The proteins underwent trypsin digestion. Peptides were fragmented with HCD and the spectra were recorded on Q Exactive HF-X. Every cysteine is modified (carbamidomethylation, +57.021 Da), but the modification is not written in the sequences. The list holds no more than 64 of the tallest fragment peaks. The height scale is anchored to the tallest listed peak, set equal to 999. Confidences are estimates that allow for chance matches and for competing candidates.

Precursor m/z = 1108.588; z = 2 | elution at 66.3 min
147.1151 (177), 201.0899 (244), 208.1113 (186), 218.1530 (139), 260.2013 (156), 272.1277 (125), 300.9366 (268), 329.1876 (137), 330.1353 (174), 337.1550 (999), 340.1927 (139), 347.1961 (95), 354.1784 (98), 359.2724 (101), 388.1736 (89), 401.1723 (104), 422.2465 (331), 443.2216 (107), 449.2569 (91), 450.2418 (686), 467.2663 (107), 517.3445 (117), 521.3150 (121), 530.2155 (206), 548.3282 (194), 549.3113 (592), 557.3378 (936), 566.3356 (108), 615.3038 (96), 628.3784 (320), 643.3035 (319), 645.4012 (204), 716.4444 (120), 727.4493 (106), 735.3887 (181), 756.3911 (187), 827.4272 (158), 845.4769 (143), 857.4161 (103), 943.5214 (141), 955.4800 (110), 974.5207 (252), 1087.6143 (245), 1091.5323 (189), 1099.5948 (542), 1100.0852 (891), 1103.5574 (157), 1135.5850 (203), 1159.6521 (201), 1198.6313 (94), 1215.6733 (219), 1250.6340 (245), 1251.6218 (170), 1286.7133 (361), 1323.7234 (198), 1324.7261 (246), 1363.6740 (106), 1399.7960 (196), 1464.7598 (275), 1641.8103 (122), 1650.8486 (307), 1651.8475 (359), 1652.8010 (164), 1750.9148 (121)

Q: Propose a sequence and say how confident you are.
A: QPQLVWTLFCSEVAPLEAK - 0.99

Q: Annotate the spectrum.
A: b3-17 337.1550 | y5 557.3378 | prec-17^2 1100.0852 | b4-17 450.2418 | b5-17 549.3113 | prec-18^2 1099.5948 | y14+i 1651.8475 | y6 628.3784 | y14 1650.8486 | y13 1464.7598 | y11 1250.6340 | internal EA 201.0899 | b5-18 548.3282 | b2-18 208.1113 | b6-17 735.3887 | y1 147.1151 | y10 1103.5574 | y9 943.5214 | internal PLE 340.1927 | y2 218.1530 | y3-18 329.1876 | b14-18 1641.8103 | b5 566.3356 | b4 467.2663 | y7 727.4493 | b3 354.1784 | y3 347.1961 | b4-18 449.2569

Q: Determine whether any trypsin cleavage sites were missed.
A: No missed sites.

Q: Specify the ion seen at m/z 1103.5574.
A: It is y10 at m/z 1103.5574: the last 10 residues (CSEVAPLEAK), charge 1+.

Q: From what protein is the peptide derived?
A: CCA-adding enzyme (cca, A0A1D2KUV8, Brochothrix thermosphacta), residues 248 to 266.